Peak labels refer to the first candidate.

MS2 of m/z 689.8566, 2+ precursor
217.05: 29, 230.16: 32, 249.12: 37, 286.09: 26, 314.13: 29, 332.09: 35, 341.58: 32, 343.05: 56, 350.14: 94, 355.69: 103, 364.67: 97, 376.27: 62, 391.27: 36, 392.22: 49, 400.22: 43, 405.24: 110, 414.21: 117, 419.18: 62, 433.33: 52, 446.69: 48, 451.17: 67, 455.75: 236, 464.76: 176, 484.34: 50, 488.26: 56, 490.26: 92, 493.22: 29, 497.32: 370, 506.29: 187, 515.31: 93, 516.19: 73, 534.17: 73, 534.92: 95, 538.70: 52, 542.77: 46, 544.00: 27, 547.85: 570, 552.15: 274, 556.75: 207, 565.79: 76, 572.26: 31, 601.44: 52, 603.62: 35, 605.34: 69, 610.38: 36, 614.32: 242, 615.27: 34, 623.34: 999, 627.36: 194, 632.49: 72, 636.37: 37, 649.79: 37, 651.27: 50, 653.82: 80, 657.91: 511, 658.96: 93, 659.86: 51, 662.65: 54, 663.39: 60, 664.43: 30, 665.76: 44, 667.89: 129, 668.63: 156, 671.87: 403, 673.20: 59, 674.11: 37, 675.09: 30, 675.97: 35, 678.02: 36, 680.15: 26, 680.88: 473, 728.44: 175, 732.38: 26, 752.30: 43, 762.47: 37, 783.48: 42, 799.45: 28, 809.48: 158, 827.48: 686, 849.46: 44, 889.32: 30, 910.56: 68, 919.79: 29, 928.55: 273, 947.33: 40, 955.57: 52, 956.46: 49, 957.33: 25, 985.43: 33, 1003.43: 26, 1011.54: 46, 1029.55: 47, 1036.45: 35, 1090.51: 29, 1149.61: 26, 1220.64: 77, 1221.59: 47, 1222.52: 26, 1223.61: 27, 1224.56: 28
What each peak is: 249.12 y2 +DD; 350.14 y3 +T; 451.17 y4 +T; 552.15 y5 +T; 651.27 y6 +V; 752.30 y7 +T; 889.32 y8 +H; 1036.45 y9 +F; 490.26 b2 +(tmt)-IF; 627.36 b3 +H; 728.44 b4 +T; 827.48 b5 +V; 414.21 b5++; 928.55 b6 +T; 464.76 b6++; 1029.55 b7 +T; 515.31 b7++; 623.34 b9++ +TD; 332.09 y3-H2O; 534.17 y5-H2O; 809.48 b5-H2O; 910.56 b6-H2O; 1011.54 b7-H2O; 799.45 a5; 680.88 prec-H2O++
Ranked matches:
1) (tmt)-IFHTVTTTDD, 0.99
Theoretical neutral mass: 1377.6979 Da | Precursor error: +0.5 ppm | Bond coverage: 9 of 9 | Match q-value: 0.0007 | Protein match: Eukaryotic translation initiation factor 3 subunit D (EIF3D, O15371) | Protein positions: 223-232 | Cleavage: one end was not made by the enzyme

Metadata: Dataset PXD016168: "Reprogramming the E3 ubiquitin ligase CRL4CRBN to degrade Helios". The material is from Homo sapiens. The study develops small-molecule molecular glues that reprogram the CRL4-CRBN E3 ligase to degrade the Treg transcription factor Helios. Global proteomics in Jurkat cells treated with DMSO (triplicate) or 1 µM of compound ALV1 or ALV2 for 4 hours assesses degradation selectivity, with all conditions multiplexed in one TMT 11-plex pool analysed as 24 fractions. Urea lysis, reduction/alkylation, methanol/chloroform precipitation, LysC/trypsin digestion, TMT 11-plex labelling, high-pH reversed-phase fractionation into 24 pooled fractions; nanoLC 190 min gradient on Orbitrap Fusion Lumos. The sample: run type: fraction series; strain: Jurkat; material: cells; health: T-cell acute lymphoblastic leukemia cell line; time: 4 hours; tmt channels: vehicle (DMSO) x3, ALV1 1 µM, ALV2 1 µM; fraction: 5. Cleavage enzyme: trypsin. Instrument = Orbitrap Fusion Lumos; fragmentation = CID. Fragment tolerance: 0.5 m/z.